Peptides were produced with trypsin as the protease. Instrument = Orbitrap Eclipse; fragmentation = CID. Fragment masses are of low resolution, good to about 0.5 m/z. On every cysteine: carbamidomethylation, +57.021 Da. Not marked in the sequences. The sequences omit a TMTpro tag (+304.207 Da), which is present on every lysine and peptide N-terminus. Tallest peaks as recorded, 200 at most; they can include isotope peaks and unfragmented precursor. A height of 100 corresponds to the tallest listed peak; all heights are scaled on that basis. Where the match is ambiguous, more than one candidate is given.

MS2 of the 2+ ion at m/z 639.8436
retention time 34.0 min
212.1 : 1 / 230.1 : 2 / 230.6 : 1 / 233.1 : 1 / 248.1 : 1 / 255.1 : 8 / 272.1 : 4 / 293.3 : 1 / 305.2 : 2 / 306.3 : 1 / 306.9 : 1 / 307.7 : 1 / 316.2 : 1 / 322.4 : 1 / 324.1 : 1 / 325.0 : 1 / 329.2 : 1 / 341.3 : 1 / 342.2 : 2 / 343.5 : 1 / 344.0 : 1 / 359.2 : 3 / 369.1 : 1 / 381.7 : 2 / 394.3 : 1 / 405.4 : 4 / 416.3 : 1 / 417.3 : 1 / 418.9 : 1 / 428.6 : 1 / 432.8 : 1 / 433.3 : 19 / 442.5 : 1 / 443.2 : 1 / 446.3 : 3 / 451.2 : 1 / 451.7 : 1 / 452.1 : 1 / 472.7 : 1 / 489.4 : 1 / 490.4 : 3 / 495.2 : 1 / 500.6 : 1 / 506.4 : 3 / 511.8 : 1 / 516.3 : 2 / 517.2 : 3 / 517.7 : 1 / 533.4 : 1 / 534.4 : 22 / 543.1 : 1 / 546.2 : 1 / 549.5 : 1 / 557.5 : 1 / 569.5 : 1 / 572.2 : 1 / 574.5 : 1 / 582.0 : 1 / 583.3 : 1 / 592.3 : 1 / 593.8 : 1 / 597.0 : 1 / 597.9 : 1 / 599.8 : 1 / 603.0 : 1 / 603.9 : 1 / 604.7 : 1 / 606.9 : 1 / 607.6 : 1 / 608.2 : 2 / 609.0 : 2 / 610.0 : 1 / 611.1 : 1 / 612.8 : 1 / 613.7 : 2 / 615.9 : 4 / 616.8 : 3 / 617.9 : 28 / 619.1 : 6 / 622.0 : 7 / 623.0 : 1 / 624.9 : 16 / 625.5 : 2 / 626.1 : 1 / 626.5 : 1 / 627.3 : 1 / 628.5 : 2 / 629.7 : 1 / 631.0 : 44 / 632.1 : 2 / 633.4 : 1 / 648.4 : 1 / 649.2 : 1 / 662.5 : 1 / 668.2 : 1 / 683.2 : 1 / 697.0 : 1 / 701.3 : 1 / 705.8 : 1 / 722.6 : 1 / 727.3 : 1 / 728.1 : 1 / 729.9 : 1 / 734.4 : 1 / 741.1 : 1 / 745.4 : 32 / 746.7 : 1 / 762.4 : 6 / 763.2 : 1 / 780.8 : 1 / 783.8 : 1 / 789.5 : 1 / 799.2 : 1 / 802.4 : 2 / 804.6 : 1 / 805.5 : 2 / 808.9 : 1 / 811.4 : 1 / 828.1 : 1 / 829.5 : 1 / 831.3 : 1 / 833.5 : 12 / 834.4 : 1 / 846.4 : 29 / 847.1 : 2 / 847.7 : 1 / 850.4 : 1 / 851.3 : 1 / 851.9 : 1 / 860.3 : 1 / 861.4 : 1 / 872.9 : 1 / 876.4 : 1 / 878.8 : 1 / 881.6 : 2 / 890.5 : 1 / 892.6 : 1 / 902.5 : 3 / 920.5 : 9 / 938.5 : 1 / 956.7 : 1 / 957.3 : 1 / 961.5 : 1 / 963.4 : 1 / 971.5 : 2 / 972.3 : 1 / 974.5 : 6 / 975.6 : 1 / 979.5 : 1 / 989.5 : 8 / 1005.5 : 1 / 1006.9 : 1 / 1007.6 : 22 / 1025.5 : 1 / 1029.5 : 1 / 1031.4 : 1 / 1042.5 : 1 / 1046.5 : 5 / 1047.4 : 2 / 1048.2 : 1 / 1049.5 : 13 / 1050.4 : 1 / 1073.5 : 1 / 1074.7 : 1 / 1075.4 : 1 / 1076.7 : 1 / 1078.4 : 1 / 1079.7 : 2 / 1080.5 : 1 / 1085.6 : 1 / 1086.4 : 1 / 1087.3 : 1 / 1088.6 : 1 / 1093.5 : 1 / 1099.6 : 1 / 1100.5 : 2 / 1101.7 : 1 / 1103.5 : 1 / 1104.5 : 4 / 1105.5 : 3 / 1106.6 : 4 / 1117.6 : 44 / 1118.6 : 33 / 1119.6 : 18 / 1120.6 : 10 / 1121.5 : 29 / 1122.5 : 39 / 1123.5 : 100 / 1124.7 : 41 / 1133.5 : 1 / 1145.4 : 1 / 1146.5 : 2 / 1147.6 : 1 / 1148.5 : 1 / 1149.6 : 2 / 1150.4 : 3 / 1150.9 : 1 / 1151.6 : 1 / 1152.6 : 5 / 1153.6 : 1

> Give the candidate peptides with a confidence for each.
QTPMASSPR (prob. 0.99)

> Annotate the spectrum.
m/z 272.1: y2+
m/z 359.2: y3+
m/z 446.3: y4+
m/z 745.4: y7+
m/z 846.4: y8+
m/z 433.3: b1+
m/z 534.4: b2+
m/z 762.4: b4+
m/z 833.5: b5+
m/z 920.5: b6+
m/z 1007.6: b7+
m/z 1104.5: b8+
m/z 255.1: y2-NH3+
m/z 342.2: y3-NH3+
m/z 516.3: b2-H2O+
m/z 902.5: b6-H2O+
m/z 989.5: b7-H2O+
m/z 405.4: a1+
m/z 506.4: a2+
m/z 631.0: prec-H2O++
m/z 834.4: b5+ 13C
m/z 1105.5: b8+ 13C

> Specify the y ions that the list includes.
y2, y3, y4, y7 and y8.

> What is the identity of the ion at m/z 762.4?
The identity of the m/z 762.4 peak is b4+: the first 4 residues (QTPM), charge 1+.

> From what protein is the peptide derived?
Heterochromatin protein 1-binding protein 3 (Hp1bp3, Q3TEA8), residues 152 to 160.